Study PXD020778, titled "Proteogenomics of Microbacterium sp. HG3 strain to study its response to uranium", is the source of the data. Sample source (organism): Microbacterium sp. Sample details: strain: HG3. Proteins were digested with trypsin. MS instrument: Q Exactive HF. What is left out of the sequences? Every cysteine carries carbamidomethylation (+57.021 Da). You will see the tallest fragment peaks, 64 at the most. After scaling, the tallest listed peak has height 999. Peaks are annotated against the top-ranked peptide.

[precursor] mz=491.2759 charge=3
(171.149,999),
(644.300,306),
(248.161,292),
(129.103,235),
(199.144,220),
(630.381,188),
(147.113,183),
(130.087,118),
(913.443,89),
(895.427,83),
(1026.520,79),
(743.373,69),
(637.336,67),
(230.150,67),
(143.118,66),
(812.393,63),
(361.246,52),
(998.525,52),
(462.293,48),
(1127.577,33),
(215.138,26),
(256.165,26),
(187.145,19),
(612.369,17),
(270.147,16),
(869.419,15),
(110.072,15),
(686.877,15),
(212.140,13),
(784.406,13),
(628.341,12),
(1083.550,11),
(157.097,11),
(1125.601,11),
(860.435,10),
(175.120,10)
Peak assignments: 147.113 = y1, 248.161 = y2, 361.246 = y3, 462.293 = y4, 630.381 = y6, 860.435 = y8, 637.336 = y12++, 686.877 = y13++, 199.144 = b2, 256.165 = b3, 129.103 = y1-H2O, 130.087 = y1-NH3, 230.150 = y2-H2O, 612.369 = y6-H2O, 998.525 = y9-H2O, 628.341 = y12-H2O++, 171.149 = a2, 157.097 = internal VG, 187.145 = internal TL-CO, 215.138 = internal TL, 270.147 = internal PAT
Leading candidate: VVGISRDDPATLTK
Assignment confidence: secure, 99%
Other possibilities: none found
Precursor error: +1.1 ppm; Precursor neutral mass: 1470.806 Da; Order not fixed by the main ion series: I4-R6, P9-A10